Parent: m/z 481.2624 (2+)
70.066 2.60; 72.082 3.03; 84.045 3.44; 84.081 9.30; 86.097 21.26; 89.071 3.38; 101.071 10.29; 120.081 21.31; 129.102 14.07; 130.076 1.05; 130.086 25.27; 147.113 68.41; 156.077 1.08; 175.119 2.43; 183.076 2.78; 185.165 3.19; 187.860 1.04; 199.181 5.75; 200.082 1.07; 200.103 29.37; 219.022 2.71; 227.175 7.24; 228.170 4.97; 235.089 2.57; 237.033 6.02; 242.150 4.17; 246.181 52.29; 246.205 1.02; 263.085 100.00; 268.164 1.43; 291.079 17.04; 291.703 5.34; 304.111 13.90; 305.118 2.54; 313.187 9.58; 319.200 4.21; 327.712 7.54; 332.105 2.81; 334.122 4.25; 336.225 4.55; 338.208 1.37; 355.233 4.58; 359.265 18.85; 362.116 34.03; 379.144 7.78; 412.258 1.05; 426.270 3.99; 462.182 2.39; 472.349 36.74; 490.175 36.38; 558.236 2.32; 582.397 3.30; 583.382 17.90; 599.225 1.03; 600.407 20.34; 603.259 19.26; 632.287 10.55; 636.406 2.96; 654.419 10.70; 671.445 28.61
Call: C(pyrocam)FAQLIVK (0.75)
Precursor neutral mass: 960.510 Da
Marked peaks:
y1 147.11
y2 246.18
y3 359.27
y4 472.35
y5 600.41
y6 671.45
y6^2 336.23
b2 291.08
b3 362.12
b4 490.18
b5 603.26
y1-H2O 129.10
y1-NH3 130.09
y2-H2O 228.17
y5-NH3 583.38
y6-NH3 654.42
y6-NH3^2 327.71
a2 263.09
a3 334.12
a4 462.18
internal-LI-CO 199.18
internal-AQ 200.10
internal-LI 227.18
internal-QL 242.15
internal-AQL 313.19
internal-QLI 355.23
internal-AQLI 426.27
immonium V 72.08
immonium Q-NH3 84.05
immonium K-NH3 84.08
immonium L/I 86.10
immonium Q 101.07
immonium F 120.08

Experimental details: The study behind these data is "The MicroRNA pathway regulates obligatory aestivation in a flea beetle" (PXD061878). The sample under study is from Psylliodes chrysocephalus. Sample details: material: whole body, adult females (pool of 4). The protease here was trypsin. Instrument used: Q Exactive. Fragmentation used: HCD.